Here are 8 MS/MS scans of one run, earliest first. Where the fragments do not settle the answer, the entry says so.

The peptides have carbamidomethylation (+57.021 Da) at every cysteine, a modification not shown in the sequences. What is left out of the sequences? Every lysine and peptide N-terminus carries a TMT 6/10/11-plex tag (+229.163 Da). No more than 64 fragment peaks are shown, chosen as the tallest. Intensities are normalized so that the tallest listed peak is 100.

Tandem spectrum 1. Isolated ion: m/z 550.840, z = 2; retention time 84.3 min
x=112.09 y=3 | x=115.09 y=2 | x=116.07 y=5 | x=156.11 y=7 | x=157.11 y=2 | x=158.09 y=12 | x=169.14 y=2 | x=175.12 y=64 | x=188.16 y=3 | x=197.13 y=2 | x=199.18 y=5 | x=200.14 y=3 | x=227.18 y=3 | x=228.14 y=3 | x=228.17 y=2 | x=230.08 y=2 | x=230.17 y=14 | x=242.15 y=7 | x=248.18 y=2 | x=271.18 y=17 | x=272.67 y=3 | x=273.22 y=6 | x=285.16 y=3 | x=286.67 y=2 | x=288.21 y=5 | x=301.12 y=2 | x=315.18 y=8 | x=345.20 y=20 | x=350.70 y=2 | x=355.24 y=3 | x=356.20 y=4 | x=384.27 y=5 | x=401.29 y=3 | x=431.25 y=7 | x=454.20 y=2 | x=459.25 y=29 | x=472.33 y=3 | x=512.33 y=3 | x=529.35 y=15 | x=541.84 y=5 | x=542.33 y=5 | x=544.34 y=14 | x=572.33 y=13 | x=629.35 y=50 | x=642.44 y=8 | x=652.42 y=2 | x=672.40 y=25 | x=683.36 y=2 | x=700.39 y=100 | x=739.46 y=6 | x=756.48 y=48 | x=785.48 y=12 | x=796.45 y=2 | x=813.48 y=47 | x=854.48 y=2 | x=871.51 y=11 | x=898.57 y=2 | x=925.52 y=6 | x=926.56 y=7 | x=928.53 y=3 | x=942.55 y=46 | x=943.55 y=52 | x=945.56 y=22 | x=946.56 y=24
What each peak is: 175.12 -> y1 +R, 288.21 -> y2 +L, 401.29 -> y3 +L, 472.33 -> y4 +A, 529.35 -> y5 +G, 642.44 -> y6 +I, 756.48 -> y7 +N, 345.20 -> b1 +D, 459.25 -> b2 +N, 572.33 -> b3 +I, 629.35 -> b4 +G, 700.39 -> b5 +A, 813.48 -> b6 +L, 926.56 -> b7 +L, 157.11 -> y1-H2O, 158.09 -> y1-NH3, 271.18 -> y2-NH3, 384.27 -> y3-NH3, 512.33 -> y5-NH3, 739.46 -> y7-NH3, 683.36 -> b5-NH3, 796.45 -> b6-NH3, 431.25 -> a2, 544.34 -> a3, 672.40 -> a5, 785.48 -> a6, 898.57 -> a7, 541.84 -> precursor-H2O 2+, 542.33 -> precursor-NH3 2+, 199.18 -> internal-LL-CO, 200.14 -> internal-NI-CO, 227.18 -> internal-LL, 228.14 -> internal-NI, 242.15 -> internal-IGA, 285.16 -> internal-NIG, 355.24 -> internal-IGAL, 356.20 -> internal-NIGA, 112.09 -> imm R-NH3, 230.17 -> tag ion
Assignment: DNIGALLR
How sure: high, 99%

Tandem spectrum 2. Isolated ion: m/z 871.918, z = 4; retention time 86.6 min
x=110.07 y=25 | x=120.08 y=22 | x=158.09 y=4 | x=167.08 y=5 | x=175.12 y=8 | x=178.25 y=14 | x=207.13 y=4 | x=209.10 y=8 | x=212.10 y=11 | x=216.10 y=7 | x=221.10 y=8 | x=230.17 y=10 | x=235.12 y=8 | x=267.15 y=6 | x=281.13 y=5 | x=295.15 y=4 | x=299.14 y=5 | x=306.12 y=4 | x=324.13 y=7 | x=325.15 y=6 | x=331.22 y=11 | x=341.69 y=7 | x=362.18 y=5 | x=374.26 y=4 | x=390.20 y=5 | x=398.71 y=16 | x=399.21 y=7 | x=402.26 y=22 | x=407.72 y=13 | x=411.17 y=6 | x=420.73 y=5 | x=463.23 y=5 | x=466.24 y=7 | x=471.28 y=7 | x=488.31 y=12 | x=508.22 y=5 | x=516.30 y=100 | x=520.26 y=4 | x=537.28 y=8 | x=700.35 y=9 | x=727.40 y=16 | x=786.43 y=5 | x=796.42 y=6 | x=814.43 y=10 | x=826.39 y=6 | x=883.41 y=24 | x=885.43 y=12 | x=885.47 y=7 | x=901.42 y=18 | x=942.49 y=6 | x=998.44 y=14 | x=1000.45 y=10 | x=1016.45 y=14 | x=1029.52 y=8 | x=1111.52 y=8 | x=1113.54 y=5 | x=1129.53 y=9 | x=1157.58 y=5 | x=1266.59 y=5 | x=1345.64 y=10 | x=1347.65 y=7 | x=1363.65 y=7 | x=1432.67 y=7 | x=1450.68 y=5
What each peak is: nothing assigned
Assignment: unassigned

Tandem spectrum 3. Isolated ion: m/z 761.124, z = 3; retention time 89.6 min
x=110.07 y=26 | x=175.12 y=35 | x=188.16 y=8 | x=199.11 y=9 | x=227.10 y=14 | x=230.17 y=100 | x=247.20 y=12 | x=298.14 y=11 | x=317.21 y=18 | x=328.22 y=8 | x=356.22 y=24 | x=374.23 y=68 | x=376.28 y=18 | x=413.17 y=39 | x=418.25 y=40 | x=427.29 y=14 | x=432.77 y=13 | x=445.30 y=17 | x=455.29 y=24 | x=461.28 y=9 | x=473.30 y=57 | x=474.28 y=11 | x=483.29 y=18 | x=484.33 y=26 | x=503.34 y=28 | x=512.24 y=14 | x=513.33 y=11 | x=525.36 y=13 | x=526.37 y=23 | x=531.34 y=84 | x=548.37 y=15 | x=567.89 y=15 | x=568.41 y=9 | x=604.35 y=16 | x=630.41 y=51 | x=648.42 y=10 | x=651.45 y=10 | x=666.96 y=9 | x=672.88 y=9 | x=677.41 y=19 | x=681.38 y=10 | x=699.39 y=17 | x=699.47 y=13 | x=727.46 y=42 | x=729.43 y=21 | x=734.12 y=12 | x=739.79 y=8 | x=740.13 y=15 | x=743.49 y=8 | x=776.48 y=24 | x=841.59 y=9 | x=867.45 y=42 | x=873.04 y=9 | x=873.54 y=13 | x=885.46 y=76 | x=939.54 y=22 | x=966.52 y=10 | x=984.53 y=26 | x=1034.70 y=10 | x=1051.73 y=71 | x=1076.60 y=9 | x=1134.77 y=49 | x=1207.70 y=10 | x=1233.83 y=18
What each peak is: nothing assigned
Assignment: no peptide assigned

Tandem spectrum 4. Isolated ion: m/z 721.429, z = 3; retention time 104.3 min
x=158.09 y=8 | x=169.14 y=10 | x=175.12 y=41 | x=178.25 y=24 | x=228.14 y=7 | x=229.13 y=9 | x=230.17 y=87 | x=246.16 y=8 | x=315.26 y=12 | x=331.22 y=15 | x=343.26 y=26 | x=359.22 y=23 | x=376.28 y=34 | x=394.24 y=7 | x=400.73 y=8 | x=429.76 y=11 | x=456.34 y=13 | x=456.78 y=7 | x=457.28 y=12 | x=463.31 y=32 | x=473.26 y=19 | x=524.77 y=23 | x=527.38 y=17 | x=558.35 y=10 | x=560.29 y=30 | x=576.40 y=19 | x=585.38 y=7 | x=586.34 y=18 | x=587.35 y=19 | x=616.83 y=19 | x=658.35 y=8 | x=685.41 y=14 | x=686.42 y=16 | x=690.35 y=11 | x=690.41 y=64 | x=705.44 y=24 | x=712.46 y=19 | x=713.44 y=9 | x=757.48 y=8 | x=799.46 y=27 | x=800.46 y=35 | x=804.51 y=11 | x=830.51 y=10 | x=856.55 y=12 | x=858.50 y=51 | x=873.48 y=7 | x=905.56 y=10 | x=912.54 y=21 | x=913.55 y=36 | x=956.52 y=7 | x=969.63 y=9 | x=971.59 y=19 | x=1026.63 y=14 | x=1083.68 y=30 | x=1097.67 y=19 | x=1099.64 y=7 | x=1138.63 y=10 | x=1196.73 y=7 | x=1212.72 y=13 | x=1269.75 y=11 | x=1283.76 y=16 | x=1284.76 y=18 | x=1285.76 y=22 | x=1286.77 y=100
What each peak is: 376.28 -> y1 +K, 463.31 -> y2 +S, 576.40 -> y3 +L, 705.44 -> y4 +E, 804.51 -> y5 +V, 905.56 -> y6 +T, 343.26 -> b1 +I, 456.34 -> b2 +L, 527.38 -> b3 +A, 690.41 -> b4 +M[Dioxidation], 858.50 -> b6 +PA, 971.59 -> b7 +L, 1099.64 -> b9 +AG, 587.35 -> y10-H2O 2+, 1286.77 -> y11-H2O, 315.26 -> a1, 830.51 -> a6, 230.17 -> tag ion
Assignment: ILAM[Dioxidation]PALAGGTTVELSK
How sure: fairly high, 90%

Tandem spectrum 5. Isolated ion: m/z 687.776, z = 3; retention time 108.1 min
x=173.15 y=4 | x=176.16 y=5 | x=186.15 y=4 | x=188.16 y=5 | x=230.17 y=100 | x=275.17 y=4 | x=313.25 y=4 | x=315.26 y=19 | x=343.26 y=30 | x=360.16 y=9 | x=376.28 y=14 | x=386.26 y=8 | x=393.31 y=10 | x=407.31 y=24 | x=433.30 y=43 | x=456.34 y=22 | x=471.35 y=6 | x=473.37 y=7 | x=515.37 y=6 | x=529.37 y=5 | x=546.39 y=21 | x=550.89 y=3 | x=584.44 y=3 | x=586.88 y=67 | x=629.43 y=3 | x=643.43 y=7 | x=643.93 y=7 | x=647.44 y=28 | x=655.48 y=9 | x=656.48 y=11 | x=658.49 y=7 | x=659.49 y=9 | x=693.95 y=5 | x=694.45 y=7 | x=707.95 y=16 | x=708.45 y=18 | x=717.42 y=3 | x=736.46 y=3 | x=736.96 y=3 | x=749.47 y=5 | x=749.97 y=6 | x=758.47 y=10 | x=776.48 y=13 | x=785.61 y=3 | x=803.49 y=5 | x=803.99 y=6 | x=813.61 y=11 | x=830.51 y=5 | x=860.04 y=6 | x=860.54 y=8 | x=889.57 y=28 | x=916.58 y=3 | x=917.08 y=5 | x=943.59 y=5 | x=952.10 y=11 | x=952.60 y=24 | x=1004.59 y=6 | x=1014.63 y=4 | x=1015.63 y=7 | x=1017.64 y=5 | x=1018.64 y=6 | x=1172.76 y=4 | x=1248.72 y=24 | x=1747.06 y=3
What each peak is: 376.28 -> y1 +K, 433.30 -> y2 +G, 546.39 -> y3 +L, 647.44 -> y4 +T, 776.48 -> y5 +E, 889.57 -> y6 +L, 1004.59 -> y7 +D, 1248.72 -> y9 +PF, 803.49 -> y10 2+ +K, 860.04 -> y11 2+ +L, 343.26 -> b1 +I, 456.34 -> b2 +L, 813.61 -> b3 +K, 407.31 -> b3 2+, 529.37 -> b5 2+ +PF, 1172.76 -> b6 +D, 586.88 -> b6 2+, 643.43 -> b7 2+ +L, 707.95 -> b8 2+ +E, 758.47 -> b9 2+ +T, 629.43 -> y4-H2O, 749.47 -> b9-H2O 2+, 315.26 -> a1, 785.61 -> a3, 360.16 -> internal-PFD, 471.35 -> internal-LK, 717.42 -> internal-KPFD, 230.17 -> tag ion, 643.93 -> b7 2+ M+1, 708.45 -> b8 2+ M+1, 749.97 -> b9-H2O 2+ M+1, 803.99 -> y10 2+ M+1, 860.54 -> y11 2+ M+1
Assignment: ILKPFDLETLGK
How sure: high, 99%

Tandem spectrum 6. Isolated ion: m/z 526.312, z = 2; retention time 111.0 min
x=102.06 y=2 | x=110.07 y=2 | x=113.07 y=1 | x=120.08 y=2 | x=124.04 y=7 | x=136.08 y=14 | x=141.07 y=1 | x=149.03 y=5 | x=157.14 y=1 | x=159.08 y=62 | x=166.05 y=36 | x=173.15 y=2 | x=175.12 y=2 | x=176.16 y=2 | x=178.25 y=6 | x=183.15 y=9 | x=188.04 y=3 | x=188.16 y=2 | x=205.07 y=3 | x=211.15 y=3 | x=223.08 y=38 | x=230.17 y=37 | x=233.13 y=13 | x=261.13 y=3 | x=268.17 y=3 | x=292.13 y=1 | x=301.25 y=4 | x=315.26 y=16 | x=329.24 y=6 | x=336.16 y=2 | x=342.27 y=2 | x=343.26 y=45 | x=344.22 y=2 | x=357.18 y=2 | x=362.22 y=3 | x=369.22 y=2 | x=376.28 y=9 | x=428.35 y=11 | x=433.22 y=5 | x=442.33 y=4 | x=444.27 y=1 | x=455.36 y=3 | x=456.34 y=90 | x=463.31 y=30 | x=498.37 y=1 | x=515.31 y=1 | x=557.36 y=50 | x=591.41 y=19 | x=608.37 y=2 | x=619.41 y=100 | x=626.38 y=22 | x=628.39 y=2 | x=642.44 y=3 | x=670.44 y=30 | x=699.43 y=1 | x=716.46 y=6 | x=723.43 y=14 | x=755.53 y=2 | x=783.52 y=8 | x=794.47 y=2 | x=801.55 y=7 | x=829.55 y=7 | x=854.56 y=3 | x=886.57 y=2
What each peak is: 166.05 -> y1 +M[Oxidation], 223.08 -> y2 +G, 336.16 -> y3 +L, 433.22 -> y4 +P, 343.26 -> b1 +L, 456.34 -> b2 +L, 619.41 -> b3 +Y, 716.46 -> b4 +P, 829.55 -> b5 +L, 886.57 -> b6 +G, 102.06 -> y1-CH4SO, 159.08 -> y2-CH4SO, 205.07 -> y2-H2O, 369.22 -> y4-CH4SO, 315.26 -> a1, 428.35 -> a2, 591.41 -> a3, 801.55 -> a5, 183.15 -> internal-PL-CO, 211.15 -> internal-PL, 233.13 -> internal-YP-CO, 261.13 -> internal-YP, 268.17 -> internal-PLG, 136.08 -> imm Y, 230.17 -> tag ion
Assignment: LLYPLGM[Oxidation]
How sure: high, 99%

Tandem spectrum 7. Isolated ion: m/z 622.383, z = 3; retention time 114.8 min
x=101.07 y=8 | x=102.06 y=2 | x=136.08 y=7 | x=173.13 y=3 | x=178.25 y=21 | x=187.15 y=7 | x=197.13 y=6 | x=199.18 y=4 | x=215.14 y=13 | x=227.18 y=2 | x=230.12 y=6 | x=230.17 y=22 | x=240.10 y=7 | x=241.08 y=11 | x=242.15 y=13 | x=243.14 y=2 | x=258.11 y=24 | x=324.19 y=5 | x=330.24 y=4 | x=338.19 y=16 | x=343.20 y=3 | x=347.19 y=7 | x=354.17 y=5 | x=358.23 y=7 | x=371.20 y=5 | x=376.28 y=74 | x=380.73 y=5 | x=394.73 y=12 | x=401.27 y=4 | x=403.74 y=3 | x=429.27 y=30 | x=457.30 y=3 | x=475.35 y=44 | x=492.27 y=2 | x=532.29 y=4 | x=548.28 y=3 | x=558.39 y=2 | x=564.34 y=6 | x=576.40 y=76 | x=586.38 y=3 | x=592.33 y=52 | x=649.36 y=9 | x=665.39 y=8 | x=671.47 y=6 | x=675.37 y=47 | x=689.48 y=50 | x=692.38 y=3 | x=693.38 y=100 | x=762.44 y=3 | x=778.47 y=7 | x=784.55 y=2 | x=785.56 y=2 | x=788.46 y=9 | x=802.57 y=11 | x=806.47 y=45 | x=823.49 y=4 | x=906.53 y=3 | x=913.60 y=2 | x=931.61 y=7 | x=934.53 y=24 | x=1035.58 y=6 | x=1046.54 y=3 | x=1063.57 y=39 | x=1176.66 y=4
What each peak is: 376.28 -> y1 +K, 475.35 -> y2 +V, 576.40 -> y3 +T, 689.48 -> y4 +L, 802.57 -> y5 +I, 931.61 -> y6 +E, 358.23 -> b2 +GA, 429.27 -> b3 +A, 592.33 -> b4 +Y, 693.38 -> b5 +T, 806.47 -> b6 +L, 934.53 -> b7 +Q, 1063.57 -> b8 +E, 1176.66 -> b9 +I, 558.39 -> y3-H2O, 671.47 -> y4-H2O, 784.55 -> y5-H2O, 913.60 -> y6-H2O, 457.30 -> y6-H2O 2+, 675.37 -> b5-H2O, 788.46 -> b6-H2O, 1046.54 -> b8-NH3, 330.24 -> a2, 401.27 -> a3, 564.34 -> a4, 665.39 -> a5, 778.47 -> a6, 906.53 -> a7, 1035.58 -> a8, 187.15 -> internal-TL-CO, 197.13 -> internal-TL-H2O, 199.18 -> internal-IL-CO, 215.14 -> internal-TL, 227.18 -> internal-IL, 230.12 -> internal-QE-CO, 240.10 -> internal-QE-H2O, 242.15 -> internal-LQ, 243.14 -> internal-EI, 258.11 -> internal-QE, 343.20 -> internal-TLQ, 371.20 -> internal-LQE, 101.07 -> imm Q, 102.06 -> imm E, 136.08 -> imm Y, 230.17 -> tag ion
Assignment: GAAYTLQEILTVK
How sure: high, 99%

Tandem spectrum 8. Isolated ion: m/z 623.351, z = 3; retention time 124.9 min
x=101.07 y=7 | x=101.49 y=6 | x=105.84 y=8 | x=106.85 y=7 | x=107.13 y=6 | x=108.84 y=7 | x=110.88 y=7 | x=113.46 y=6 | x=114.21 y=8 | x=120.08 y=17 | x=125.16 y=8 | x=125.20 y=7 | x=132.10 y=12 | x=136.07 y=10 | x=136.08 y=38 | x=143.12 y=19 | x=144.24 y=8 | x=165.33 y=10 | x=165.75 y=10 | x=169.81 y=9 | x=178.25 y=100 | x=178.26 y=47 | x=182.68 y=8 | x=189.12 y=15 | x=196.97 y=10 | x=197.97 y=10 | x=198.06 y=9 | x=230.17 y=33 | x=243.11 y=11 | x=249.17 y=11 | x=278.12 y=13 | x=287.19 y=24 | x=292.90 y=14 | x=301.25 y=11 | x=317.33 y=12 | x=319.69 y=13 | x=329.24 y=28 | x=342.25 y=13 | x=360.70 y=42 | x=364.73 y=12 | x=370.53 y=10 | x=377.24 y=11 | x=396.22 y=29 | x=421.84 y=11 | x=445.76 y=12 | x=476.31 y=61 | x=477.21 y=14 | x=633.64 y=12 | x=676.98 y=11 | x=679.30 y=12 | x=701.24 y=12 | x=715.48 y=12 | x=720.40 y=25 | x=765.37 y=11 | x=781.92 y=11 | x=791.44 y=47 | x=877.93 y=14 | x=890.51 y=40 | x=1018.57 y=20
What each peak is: 132.10 -> y1 +L, 189.12 -> y2 +G, 329.24 -> b1 +V, 476.31 -> b2 +F, 720.40 -> b4 +PM[Oxidation], 791.44 -> b5 +A, 890.51 -> b6 +V, 1018.57 -> b7 +Q, 301.25 -> a1, 477.21 -> internal-QYNA, 101.07 -> imm Q, 120.08 -> imm F, 136.08 -> imm Y, 230.17 -> tag ion
Assignment: VFPM[Oxidation]AVQYNASLIGL
How sure: medium, 80%
Close rivals: VFP[Oxidation]MAVQYNASLIGL (very low, 15%)

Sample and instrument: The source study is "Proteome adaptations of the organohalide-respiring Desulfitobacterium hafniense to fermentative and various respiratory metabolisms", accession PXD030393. This sample is of Desulfitobacterium hafniense DCB-2 origin. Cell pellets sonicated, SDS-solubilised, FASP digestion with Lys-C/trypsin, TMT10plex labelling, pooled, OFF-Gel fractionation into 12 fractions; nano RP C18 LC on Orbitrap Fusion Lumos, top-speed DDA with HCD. Experimental condition: strain: DCB-2; material: cells; extract: OFF-Gel peptide fraction; fraction: 07. The peptides result from digestion with trypsin. These are HCD spectra acquired on Orbitrap Fusion Lumos.